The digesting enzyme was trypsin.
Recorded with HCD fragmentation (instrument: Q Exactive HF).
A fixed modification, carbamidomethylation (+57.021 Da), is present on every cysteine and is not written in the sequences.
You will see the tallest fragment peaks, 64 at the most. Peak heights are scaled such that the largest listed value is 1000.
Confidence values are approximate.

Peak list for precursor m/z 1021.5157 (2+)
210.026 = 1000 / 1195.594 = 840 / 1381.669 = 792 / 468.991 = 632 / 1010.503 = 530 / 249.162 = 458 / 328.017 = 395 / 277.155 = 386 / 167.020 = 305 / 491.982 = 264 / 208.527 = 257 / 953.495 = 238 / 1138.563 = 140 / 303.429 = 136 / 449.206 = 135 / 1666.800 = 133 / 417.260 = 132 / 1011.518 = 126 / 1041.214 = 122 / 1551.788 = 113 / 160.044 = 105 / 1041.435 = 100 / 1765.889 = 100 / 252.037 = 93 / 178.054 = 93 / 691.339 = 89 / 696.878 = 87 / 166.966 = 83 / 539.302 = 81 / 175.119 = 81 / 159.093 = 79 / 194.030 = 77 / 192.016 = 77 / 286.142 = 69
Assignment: YLVDGLWGQGPFYEKNR 99%
Modified residues: none; Molecular formula: C96H136N24O26; Monoisotopic mass: 2041.0058 Da; Mass error: +5.4 ppm; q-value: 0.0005; Precursor neutral mass: 2041.017 Da; Residues whose order the peaks leave open: Y1-L2, G5-L6, P11-E14, K15-N16
Matched peaks:
210.026 = 1000 unassigned / 1195.594 = 840 y10 / 1381.669 = 792 y11 / 468.991 = 632 unassigned / 1010.503 = 530 y8 / 249.162 = 458 a2 / 328.017 = 395 unassigned / 277.155 = 386 b2 / 167.020 = 305 unassigned / 491.982 = 264 unassigned / 208.527 = 257 unassigned / 953.495 = 238 y7 / 1138.563 = 140 y9 / 303.429 = 136 unassigned / 449.206 = 135 unassigned / 1666.800 = 133 y14 / 417.260 = 132 y3 / 1011.518 = 126 unassigned / 1041.214 = 122 unassigned / 1551.788 = 113 y13 / 160.044 = 105 unassigned / 1041.435 = 100 unassigned / 1765.889 = 100 y15 / 252.037 = 93 unassigned / 178.054 = 93 unassigned / 691.339 = 89 y11++ / 696.878 = 87 unassigned / 166.966 = 83 unassigned / 539.302 = 81 unassigned / 175.119 = 81 y1 / 159.093 = 79 immonium W / 194.030 = 77 unassigned / 192.016 = 77 unassigned / 286.142 = 69 internal DGL